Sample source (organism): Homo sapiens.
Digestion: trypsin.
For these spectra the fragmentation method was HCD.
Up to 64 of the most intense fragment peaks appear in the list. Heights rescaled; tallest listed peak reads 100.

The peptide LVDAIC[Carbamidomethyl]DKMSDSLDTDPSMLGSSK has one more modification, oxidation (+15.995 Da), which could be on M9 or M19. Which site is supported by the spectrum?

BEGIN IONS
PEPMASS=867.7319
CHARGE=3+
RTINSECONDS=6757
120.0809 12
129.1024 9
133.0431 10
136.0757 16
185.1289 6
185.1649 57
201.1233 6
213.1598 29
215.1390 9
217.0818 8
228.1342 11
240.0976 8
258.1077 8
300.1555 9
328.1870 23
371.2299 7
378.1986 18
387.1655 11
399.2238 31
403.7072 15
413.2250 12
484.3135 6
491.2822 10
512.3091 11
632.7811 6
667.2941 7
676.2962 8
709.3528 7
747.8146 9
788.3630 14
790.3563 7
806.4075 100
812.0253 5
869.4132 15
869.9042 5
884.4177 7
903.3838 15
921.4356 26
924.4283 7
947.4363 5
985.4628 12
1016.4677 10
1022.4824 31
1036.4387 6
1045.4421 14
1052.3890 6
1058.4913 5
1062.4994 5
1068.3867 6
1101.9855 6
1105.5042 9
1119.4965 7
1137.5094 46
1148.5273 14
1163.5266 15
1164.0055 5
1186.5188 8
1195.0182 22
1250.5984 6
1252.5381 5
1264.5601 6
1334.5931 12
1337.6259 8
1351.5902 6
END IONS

The site is M9, that is, LVDAIC[Carbamidomethyl]DKM[Oxidation]SDSLDTDPSMLGSSK. y8 at 806.4075, y9 at 921.4356 and y10 at 1022.4824 can be explained by M9 but not by M19.

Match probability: 0.99
Interpreted peaks:
y1-H2O	129.1024
imm. C(cam)	133.0431
internal-AI	185.1289
a2	185.1649
internal-SL	201.1233
b2	213.1598
internal-DT	217.0818
internal-DAI	300.1555
b3	328.1870
a4	371.2299
y4	378.1986
b4	399.2238
y8++	403.7072
a5	484.3135
y5	491.2822
b5	512.3091
b11++	632.7811
b12-H2O++	667.2941
b12++	676.2962
y7	709.3528
b14++	790.3563
y8	806.4075
y9	921.4356
y10	1022.4824
y19-H2O++	1036.4387
y19++	1045.4421
b9	1062.4994
y20++	1101.9855
y11-H2O	1119.4965
y11	1137.5094
y22++	1195.0182
y12	1250.5984
b11	1264.5601
y13	1337.6259
b12	1351.5902